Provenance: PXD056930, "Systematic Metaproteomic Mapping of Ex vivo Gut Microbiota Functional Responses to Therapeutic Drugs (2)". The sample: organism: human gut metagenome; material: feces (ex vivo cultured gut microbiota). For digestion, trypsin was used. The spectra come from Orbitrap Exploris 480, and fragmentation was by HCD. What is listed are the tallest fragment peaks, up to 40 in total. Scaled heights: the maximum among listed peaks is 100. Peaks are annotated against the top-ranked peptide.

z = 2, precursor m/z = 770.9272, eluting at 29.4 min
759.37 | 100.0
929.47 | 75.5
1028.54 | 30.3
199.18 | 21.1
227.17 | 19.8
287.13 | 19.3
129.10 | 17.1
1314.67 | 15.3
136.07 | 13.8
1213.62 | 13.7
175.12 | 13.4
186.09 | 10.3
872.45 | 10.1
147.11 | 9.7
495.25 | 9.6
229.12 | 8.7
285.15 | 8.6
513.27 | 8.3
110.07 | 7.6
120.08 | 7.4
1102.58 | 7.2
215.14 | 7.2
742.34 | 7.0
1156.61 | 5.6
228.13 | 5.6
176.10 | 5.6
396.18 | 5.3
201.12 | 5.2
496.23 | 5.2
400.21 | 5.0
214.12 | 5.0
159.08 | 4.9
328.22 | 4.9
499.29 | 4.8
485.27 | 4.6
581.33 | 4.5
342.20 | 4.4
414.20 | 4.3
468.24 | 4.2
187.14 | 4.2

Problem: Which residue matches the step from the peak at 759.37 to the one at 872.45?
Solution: A residue mass of 113.08, that of leucine or isoleucine (L/I), matches the observed gap of 113.08.

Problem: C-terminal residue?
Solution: Arginine, R.

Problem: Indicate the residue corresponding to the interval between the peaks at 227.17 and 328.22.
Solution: The gap amounts to 101.05; the matching residue is threonine (T) at residue mass 101.05.

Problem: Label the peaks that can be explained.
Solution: 159.08 = internal-TG, 175.12 = y1, 186.09 = internal-GQ, 187.14 = internal-LT-28, 199.18 = a2, 215.14 = internal-LT, 227.17 = b2, 228.13 = internal-QV, 285.15 = internal-GQV, 287.13 = internal-TGQ, 328.22 = b3, 400.21 = internal-LTGQ, 742.34 = y8-17, 759.37 = y8, 872.45 = y9, 929.47 = y10, 1028.54 = y11, 1156.61 = y12, 1213.62 = y13, 1314.67 = y14

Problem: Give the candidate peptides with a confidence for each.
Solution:
- LLTGQVGLPGTNSGAR [99%]